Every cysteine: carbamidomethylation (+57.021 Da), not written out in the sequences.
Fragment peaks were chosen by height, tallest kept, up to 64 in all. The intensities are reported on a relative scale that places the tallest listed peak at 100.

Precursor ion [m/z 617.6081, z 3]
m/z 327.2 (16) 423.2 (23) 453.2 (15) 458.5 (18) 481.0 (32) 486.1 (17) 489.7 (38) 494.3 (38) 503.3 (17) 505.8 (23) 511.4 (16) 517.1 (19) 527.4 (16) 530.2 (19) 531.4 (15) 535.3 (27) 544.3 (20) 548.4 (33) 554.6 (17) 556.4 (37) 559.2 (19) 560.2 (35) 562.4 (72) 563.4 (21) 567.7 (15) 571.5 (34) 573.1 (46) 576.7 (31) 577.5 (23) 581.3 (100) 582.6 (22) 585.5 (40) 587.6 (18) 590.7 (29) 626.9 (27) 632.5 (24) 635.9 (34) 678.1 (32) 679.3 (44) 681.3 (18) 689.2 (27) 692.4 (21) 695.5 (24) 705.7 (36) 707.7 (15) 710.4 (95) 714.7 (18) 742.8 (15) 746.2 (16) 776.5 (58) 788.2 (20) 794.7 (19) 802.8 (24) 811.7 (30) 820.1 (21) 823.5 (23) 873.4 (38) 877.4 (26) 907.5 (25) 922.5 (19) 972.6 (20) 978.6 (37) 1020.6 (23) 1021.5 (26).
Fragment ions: 581.3 y5, 710.4 y6, 679.3 b11(2+), 489.7 b8(2+), 494.3 y4, 873.4 y7, 978.6 b8, 635.9 b10(2+), 571.5 b9(2+), 481.0 b8-18(2+), 877.4 b7, 423.2 y3, 692.4 y6-18, 544.3 y9(2+)
Assignment: DRGQFCLTYESAM[+15.9949]TR, very high, 99%
Modified residues: oxidation on M13
Monoisotopic mass: 1849.8087 Da
Backbone bonds with an ion: 7 of 14
Observed mass: 1849.802 Da
Residues whose order the peaks leave open: D1-C6, M13-R15

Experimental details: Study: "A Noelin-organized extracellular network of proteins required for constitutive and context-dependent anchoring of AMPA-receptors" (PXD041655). Organisms in this study: Mus musculus and Rattus norvegicus. Enzymatic digestion was performed using trypsin. Spectra were acquired by CID fragmentation. Low-resolution MS/MS; allow 0.5 m/z on fragment masses.